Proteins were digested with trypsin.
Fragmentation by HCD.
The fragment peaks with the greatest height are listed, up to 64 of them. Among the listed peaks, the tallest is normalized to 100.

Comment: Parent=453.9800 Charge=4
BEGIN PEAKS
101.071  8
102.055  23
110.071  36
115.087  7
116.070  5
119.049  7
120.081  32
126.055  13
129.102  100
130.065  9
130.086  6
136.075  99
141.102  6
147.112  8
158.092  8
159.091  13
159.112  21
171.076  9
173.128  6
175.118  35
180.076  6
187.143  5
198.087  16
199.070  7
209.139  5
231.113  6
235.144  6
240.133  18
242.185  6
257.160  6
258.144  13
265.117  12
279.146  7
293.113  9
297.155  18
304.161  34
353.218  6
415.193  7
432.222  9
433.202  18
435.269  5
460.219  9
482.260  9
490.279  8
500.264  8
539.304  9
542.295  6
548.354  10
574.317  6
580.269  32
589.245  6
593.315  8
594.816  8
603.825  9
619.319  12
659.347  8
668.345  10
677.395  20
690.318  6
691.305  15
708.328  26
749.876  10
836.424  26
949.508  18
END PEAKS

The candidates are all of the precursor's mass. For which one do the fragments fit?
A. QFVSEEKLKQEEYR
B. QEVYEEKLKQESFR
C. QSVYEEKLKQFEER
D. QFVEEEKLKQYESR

QSVYEEKLKQFEER, option C.

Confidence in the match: highly likely
Ion assignments: 101.07 -> a1, 102.06 -> immonium E, 120.08 -> immonium F, 136.08 -> immonium Y, 158.09 -> y1-NH3, 175.12 -> y1, 198.09 -> b2-H2O, 199.07 -> b2-NH3, 240.13 -> EK-H2O internal, 242.19 -> KL internal, 257.16 -> KQ internal, 258.14 -> EK internal, 265.12 -> YE-CO internal, 293.11 -> YE internal, 297.16 -> b3-H2O, 304.16 -> y2, 415.19 -> y3-H2O, 433.20 -> y3, 460.22 -> b4-H2O, 539.30 -> y8^2+, 580.27 -> y4, 594.82 -> y9-H2O^2+, 603.83 -> y9^2+, 659.35 -> y10-H2O^2+, 668.35 -> y10^2+, 690.32 -> y5-H2O, 691.31 -> y5-NH3, 708.33 -> y5, 749.88 -> y11^2+, 836.42 -> y6, 949.51 -> y7